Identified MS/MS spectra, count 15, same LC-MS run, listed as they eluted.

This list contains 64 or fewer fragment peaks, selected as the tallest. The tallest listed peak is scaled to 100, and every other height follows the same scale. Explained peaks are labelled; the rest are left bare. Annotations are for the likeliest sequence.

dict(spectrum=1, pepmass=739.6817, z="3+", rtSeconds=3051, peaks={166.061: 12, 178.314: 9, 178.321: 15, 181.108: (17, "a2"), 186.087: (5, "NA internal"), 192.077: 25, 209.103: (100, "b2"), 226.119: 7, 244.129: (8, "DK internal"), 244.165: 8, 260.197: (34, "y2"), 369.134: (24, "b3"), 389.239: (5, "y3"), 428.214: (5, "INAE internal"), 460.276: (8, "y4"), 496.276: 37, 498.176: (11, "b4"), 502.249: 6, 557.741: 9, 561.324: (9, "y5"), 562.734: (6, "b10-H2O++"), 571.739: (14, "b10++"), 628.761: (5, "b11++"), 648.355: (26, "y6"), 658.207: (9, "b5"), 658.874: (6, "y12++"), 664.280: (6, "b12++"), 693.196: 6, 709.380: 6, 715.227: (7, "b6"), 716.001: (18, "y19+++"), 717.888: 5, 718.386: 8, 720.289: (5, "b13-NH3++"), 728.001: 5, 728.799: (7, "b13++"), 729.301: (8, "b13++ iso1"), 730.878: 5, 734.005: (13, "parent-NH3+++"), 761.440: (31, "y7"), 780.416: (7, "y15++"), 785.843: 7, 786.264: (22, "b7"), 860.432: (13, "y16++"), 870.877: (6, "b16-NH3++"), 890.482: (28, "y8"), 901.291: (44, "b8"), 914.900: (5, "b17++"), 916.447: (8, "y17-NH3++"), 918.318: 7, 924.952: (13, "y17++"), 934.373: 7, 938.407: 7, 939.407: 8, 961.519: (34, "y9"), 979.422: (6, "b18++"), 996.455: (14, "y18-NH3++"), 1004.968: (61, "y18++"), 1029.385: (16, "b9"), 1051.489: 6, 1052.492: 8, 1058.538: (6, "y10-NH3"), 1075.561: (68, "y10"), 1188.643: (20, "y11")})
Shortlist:
#1 AHC[Carbamidomethyl]EC[Carbamidomethyl]GADKINAELSTAEIK | 99%
Formula: C90H149N27O34S2
Intensity explained: 78%

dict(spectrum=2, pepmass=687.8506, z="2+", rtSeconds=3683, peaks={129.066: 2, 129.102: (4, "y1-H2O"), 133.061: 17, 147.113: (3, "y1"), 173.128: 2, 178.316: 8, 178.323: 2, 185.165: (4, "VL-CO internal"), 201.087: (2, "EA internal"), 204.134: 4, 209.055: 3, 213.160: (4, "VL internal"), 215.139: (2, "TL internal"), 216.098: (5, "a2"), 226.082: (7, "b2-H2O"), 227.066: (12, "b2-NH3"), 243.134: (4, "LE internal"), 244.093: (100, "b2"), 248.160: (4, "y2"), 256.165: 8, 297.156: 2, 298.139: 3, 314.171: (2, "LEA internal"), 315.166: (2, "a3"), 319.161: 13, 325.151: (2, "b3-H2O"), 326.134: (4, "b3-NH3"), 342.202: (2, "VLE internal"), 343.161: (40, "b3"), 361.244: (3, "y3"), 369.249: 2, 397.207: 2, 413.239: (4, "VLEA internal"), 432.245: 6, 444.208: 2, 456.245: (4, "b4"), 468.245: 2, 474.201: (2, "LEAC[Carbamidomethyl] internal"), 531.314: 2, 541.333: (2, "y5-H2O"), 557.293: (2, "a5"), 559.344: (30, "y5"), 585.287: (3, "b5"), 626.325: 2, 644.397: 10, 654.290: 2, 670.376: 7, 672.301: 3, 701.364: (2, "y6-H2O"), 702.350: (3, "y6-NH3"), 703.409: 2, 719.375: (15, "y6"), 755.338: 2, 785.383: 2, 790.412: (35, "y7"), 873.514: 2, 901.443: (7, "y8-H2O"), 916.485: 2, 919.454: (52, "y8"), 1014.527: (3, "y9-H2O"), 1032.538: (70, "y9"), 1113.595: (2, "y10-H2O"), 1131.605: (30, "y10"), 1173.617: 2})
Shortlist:
#1 DQVLEAC[Carbamidomethyl]PTLTK | 99%
Formula: C58H99N15O21S
Intensity explained: 81%

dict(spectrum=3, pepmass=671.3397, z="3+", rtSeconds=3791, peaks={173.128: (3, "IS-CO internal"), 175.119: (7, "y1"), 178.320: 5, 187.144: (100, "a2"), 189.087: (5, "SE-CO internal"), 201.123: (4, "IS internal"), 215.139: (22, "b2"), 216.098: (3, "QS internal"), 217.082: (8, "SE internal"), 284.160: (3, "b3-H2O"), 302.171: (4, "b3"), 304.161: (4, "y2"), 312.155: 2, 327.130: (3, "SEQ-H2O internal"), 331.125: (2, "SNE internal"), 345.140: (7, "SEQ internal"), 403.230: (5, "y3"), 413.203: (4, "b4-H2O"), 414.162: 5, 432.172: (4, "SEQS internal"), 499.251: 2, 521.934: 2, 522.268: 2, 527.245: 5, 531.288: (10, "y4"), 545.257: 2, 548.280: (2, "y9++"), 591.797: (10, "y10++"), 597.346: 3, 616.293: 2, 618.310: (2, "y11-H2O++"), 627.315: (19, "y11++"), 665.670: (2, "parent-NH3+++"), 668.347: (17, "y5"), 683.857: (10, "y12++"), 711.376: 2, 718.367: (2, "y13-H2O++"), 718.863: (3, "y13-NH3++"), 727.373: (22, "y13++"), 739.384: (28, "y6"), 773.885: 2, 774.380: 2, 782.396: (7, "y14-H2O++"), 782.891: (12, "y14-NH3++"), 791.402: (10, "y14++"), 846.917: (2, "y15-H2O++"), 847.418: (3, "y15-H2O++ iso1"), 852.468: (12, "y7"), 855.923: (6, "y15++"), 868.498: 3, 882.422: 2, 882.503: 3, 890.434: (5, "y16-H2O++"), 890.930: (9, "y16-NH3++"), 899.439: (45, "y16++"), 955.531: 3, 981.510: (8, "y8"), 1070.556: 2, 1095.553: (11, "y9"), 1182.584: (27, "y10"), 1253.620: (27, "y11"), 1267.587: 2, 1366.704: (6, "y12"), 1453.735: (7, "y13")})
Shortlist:
#1 TISEQSLASNEIAHQVER | 99%
Formula: C83H138N26O32
Intensity explained: 91%

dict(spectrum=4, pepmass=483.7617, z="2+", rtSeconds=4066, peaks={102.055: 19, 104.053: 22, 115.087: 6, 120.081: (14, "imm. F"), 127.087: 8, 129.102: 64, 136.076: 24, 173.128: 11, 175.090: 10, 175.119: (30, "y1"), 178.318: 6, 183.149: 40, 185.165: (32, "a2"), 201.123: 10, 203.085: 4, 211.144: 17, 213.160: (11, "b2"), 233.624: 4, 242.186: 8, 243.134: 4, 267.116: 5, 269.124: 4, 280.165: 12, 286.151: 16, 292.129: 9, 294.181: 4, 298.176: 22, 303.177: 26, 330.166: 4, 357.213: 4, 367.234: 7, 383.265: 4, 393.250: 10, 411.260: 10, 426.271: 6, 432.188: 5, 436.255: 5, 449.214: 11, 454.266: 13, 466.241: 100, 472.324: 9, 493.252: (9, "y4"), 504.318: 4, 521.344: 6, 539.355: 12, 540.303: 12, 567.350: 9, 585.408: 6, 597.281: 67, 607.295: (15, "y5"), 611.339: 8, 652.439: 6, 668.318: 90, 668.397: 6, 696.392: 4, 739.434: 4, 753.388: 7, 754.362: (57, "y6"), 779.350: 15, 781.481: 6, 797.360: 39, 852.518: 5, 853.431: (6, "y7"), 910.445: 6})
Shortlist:
#1 LVFNFNGR | 99%
Formula: C45H67N13O11
Intensity explained: 17%

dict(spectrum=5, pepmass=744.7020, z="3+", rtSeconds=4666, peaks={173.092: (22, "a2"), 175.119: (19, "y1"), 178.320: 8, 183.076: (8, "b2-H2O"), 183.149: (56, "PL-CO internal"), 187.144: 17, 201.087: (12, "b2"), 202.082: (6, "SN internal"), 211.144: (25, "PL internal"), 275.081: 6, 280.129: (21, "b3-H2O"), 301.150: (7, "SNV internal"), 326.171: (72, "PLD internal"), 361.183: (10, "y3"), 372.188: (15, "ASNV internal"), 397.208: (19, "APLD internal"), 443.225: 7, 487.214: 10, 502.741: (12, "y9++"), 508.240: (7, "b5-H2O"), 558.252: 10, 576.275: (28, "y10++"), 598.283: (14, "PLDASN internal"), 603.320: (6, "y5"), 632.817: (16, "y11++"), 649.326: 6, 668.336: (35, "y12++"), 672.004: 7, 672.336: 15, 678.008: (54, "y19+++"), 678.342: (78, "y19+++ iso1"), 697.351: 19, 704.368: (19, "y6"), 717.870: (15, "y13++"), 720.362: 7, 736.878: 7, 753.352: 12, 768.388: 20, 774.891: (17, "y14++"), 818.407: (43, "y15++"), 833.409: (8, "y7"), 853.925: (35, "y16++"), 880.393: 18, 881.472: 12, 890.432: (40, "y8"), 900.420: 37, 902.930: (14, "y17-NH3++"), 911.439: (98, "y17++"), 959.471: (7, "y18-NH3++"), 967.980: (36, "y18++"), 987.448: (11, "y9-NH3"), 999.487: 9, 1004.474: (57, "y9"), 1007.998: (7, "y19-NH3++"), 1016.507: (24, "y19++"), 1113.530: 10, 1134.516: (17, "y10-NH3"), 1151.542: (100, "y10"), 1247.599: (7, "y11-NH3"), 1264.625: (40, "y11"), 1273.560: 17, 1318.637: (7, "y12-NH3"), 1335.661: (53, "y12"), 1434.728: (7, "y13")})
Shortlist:
#1 EAPLDASNVAIFNGETNKADR | 99%
Formula: C94H150N28O35
Intensity explained: 83%

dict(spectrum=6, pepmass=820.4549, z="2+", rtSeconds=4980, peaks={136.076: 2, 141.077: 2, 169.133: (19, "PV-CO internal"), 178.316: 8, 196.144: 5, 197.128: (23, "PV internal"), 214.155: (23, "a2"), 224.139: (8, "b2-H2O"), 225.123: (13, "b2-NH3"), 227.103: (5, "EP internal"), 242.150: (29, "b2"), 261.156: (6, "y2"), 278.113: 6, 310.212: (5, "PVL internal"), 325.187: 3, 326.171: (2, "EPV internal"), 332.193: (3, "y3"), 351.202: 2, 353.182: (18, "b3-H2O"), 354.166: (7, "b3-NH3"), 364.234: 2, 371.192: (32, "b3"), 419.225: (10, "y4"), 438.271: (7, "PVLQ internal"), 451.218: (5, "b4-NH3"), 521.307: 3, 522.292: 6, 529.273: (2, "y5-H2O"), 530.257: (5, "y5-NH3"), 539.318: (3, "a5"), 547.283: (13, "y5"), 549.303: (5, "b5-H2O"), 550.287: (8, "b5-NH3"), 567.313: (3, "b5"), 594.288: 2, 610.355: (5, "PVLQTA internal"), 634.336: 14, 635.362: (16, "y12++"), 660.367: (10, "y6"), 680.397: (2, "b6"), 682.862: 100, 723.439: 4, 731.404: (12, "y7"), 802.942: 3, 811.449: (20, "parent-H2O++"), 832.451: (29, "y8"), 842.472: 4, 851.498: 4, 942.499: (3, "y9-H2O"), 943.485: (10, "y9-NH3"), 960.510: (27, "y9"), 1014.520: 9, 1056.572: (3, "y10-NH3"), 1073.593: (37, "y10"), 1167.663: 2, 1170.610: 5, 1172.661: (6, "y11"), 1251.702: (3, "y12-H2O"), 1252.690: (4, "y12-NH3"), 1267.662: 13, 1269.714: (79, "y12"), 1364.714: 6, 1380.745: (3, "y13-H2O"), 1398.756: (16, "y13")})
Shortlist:
#1 QLEPVLQTAIQSANK | 99%
Formula: C71H122N20O24
Intensity explained: 72%
Probably co-isolated: YNPPGVGDSQLELPR [z=2] - 278.113 [b2], 842.472 [y7], 1014.520 [y9], 1170.610 [y11], 1267.662 [y12], 1364.714 [y13]

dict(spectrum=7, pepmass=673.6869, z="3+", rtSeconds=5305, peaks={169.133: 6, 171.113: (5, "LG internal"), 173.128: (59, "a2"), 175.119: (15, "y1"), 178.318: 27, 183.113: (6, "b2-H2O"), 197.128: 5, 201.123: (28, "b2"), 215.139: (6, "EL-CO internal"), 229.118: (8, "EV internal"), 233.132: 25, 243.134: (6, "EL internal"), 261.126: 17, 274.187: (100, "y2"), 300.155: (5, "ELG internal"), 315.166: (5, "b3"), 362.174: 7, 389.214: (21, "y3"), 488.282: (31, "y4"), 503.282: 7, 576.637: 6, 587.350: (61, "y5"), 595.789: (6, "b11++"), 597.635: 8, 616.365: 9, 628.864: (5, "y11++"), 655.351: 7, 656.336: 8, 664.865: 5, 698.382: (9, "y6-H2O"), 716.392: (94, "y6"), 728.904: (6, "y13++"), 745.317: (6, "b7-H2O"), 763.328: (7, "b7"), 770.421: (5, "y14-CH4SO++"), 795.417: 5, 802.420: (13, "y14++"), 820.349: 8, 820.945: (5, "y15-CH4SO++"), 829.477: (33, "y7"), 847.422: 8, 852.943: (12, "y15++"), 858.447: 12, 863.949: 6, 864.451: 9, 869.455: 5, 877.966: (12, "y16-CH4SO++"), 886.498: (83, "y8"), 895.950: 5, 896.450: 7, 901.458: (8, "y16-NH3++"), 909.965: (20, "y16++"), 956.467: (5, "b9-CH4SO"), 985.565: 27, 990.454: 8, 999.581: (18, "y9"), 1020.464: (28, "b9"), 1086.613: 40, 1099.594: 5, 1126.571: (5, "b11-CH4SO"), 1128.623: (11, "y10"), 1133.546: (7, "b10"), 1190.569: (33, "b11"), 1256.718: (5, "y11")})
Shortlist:
#1 SLNTM[Oxidation]AEKELGIEVVDVR | 99%
Formula: C85H147N23O31S
Intensity explained: 74%

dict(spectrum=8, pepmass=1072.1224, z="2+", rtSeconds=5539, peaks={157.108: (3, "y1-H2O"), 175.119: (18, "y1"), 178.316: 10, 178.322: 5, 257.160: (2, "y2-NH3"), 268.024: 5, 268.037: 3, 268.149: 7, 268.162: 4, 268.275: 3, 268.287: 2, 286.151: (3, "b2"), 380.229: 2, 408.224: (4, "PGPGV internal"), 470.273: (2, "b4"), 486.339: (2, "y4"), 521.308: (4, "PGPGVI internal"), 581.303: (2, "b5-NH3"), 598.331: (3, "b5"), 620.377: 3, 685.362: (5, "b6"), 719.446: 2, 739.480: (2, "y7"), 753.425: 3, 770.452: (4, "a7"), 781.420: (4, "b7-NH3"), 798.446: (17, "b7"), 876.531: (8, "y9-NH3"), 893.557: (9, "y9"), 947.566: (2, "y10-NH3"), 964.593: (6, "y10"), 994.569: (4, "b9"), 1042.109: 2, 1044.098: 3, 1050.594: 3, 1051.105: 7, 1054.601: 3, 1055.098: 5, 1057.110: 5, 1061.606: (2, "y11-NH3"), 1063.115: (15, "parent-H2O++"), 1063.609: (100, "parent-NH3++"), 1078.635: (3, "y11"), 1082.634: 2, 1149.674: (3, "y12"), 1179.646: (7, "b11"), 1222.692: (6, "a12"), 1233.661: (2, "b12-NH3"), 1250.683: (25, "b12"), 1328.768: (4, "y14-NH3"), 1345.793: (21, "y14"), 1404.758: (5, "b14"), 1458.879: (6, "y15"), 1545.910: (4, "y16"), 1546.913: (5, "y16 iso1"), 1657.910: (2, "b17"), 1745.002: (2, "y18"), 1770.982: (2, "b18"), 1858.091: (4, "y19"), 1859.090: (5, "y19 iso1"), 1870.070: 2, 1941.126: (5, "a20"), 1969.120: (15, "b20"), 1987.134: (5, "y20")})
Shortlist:
#1 RELAQSLPVANAPGPGVIVVR | 99%
Formula: C95H163N29O27
Intensity explained: 81%

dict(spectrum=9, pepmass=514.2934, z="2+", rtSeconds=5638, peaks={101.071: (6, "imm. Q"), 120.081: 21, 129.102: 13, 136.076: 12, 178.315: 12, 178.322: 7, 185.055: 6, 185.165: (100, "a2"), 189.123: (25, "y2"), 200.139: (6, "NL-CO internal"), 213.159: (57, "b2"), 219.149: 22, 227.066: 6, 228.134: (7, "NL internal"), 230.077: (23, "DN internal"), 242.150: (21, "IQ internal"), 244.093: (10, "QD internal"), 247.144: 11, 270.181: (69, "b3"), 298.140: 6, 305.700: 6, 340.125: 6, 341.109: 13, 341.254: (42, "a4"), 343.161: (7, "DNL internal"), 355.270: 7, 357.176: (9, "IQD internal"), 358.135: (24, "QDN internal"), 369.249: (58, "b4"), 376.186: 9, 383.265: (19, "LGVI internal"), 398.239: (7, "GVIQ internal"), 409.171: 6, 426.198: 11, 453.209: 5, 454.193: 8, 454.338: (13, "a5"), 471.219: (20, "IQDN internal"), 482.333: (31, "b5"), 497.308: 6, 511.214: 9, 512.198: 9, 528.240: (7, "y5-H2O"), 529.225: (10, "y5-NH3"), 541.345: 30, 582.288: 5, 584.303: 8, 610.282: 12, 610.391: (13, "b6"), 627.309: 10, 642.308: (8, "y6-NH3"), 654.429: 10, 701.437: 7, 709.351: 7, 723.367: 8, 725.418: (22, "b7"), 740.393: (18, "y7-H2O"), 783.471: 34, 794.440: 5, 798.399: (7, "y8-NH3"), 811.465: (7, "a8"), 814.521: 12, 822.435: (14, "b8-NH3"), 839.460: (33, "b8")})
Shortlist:
#1 VLGVIQDNLG | 99%
Formula: C45H78N12O15
Intensity explained: 66%

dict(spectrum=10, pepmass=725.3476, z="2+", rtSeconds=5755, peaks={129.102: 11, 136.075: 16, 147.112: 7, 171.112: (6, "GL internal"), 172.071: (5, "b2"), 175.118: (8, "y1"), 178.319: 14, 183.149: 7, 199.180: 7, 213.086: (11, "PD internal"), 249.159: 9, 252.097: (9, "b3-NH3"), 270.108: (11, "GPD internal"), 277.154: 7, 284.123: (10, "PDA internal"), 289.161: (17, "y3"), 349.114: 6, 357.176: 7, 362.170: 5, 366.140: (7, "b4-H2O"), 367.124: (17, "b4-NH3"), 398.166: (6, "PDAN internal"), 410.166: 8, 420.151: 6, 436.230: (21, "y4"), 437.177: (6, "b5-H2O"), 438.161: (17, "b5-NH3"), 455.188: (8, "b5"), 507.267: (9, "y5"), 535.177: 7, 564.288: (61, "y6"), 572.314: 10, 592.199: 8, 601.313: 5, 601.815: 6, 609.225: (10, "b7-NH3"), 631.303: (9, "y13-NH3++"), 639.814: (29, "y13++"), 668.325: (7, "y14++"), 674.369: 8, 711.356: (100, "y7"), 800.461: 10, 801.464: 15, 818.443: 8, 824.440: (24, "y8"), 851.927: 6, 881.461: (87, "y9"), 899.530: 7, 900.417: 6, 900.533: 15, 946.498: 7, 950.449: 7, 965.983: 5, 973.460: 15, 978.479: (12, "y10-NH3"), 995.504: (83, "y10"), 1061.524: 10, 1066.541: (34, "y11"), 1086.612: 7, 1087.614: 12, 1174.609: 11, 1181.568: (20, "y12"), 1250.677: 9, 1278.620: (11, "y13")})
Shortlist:
#1 NGPDANGLFGAFGGR | 99%
Formula: C63H92N20O20
Intensity explained: 68%

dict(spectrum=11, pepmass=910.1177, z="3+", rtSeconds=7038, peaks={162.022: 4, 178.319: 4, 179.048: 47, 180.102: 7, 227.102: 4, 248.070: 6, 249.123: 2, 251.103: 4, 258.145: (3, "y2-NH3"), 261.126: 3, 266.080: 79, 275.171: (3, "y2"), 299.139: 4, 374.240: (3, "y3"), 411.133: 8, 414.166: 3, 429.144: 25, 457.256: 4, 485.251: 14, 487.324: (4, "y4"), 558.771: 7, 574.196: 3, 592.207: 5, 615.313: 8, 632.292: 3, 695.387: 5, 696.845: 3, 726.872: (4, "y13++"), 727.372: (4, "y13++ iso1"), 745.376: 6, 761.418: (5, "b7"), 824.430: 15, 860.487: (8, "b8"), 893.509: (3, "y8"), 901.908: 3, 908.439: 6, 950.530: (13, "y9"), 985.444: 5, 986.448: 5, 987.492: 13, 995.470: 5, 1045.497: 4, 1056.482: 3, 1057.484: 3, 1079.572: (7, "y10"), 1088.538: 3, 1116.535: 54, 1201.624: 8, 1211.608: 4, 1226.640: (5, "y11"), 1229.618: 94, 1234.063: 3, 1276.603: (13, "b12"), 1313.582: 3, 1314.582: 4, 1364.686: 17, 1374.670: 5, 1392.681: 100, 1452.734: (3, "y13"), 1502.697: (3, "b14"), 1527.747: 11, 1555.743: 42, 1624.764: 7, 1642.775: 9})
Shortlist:
#1 KAEAFTLVGDEDPEFEGGSYVLVQK | 90%
Formula: C123H186N28O42
Intensity explained: 11%
Probably co-isolated: TFVHPLEYELYYSC[Carbamidomethyl] [z=2] - 179.048 [y1], 249.123 [b2], 266.080 [y2], 429.144 [y3], 485.251 [b4], 592.207 [y4], 695.387 [b6], 824.430 [b7], 987.492 [b8], 1116.535 [b9], 1229.618 [b10], 1392.681 [b11], 1555.743 [b12], 1642.775 [b13]

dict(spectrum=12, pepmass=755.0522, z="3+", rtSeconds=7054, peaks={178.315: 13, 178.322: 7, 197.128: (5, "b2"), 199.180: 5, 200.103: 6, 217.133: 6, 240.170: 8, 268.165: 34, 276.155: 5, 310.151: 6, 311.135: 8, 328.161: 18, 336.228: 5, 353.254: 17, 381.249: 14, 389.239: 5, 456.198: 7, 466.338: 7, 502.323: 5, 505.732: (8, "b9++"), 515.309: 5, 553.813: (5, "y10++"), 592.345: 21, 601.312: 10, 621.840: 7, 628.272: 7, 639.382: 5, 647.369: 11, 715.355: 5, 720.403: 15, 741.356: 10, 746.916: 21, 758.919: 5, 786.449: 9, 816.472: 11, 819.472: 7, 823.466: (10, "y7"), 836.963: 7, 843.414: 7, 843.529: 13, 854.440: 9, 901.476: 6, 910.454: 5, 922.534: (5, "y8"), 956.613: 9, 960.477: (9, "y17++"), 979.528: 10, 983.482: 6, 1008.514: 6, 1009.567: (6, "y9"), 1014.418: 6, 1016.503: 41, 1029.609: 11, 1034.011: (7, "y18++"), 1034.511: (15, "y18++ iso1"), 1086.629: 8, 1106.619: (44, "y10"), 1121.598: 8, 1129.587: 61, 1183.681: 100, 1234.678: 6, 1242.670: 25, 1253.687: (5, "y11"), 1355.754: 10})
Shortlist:
#1 VPFTSEPDHFPSVSYVSVLR | 90%
Formula: C105H155N25O31
Intensity explained: 15%
Probably co-isolated: QAQPGPLVFVDLAR [z=2] - 200.103 [b2], 328.161 [b3], 720.403 [y6], 819.472 [y7], 1029.609 [y9], 1086.629 [y10], 1183.681 [y11]

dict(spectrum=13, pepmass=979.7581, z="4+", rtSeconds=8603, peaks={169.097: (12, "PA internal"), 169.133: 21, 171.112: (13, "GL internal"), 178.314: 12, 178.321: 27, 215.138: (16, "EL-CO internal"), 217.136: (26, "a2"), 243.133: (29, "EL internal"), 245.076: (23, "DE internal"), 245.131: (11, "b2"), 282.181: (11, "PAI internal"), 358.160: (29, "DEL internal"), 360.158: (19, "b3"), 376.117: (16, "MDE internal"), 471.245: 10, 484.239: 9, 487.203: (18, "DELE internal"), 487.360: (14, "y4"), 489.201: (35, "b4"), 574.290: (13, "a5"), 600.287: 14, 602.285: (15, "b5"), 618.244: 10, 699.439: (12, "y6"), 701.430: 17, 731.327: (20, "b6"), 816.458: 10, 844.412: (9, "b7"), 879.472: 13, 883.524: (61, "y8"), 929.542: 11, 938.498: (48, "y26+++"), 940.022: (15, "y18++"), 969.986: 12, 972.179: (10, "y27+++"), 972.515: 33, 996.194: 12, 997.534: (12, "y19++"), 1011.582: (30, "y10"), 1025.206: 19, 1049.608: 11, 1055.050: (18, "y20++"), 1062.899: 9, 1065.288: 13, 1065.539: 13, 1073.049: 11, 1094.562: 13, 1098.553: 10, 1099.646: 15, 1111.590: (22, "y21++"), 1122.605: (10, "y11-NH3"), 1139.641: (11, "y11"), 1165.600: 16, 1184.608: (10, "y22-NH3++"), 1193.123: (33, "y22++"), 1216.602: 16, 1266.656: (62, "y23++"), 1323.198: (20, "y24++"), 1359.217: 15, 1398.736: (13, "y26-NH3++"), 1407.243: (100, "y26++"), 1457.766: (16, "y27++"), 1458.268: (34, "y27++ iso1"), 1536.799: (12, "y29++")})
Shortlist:
#1 LMDELELSATPAIFYLDDKGGLQQQQGAPSPDKLVK | 99%
Formula: C174H279N43O57S
Intensity explained: 70%

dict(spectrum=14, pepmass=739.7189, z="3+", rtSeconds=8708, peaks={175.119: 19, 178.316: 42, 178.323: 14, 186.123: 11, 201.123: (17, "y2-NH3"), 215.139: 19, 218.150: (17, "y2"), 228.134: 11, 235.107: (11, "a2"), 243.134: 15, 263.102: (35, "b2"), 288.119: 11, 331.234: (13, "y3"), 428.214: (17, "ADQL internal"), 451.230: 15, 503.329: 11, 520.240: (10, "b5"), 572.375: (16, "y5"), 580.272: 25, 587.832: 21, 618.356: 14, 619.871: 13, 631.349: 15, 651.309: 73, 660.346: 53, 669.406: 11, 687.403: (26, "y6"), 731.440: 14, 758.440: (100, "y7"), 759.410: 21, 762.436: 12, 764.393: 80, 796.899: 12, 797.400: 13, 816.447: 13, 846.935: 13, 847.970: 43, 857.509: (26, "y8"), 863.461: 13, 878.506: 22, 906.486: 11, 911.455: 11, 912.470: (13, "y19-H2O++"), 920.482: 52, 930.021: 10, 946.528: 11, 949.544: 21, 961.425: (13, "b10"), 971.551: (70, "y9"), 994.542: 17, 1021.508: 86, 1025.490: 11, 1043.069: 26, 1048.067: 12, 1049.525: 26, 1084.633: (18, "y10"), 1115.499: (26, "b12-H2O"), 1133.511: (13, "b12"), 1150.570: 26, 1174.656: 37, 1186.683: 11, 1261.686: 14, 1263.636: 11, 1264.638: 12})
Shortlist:
#1 FDLGSTGGPEATLNVADQLIAK | 99%
Formula: C97H157N25O34
Intensity explained: 29%
Probably co-isolated: RFAGIDVFDIEVDSESPQAFIDTVKR [z=4] - 175.119 [y1], 503.329 [y4], 618.356 [y5], 660.346 [b6], 731.440 [y6], 759.410 [b7], 878.506 [y7], 906.486 [b8], 949.544 [y8], 1021.508 [b9], 1174.656 [y10], 1261.686 [y11], 1263.636 [b11]

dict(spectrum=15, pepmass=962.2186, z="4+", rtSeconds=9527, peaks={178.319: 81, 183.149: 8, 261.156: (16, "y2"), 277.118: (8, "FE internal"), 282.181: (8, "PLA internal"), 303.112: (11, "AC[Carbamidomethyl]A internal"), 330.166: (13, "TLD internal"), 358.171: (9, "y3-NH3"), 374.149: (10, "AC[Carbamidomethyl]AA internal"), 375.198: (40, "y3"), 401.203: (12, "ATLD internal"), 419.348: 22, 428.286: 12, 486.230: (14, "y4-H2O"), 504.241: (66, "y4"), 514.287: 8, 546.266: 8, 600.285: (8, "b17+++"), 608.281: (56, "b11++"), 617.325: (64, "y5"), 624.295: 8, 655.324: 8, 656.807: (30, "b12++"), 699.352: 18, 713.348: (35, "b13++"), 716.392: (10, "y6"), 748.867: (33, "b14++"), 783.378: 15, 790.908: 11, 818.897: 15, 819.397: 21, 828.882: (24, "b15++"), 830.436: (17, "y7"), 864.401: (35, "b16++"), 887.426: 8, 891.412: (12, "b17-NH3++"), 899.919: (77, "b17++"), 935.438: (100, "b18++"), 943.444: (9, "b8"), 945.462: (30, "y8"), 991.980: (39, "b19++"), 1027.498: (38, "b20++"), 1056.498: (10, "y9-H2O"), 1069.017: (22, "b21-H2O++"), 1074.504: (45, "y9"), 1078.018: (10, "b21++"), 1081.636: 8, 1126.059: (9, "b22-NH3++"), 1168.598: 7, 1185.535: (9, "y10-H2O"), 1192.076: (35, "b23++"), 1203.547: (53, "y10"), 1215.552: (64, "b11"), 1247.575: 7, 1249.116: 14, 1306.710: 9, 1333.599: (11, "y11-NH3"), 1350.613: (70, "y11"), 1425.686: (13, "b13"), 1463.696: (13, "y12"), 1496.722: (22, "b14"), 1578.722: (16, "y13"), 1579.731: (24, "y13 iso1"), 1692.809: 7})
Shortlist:
#1 AFLHSHSYTGNPLAC[Carbamidomethyl]AAALATLDIFEEDNVIENNK | 99%
Formula: C169H257N45O56S
Intensity explained: 81%

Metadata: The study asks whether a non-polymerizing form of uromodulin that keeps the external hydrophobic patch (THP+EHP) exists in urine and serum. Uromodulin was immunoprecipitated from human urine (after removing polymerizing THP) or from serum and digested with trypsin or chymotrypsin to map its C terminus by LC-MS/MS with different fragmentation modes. Experimental condition: organism: Homo sapiens; method: Orbitrap Fusion Lumos, trypsin digest, EThcD. Proteins were subjected to digestion with trypsin. Ion dissociation was performed by HCD.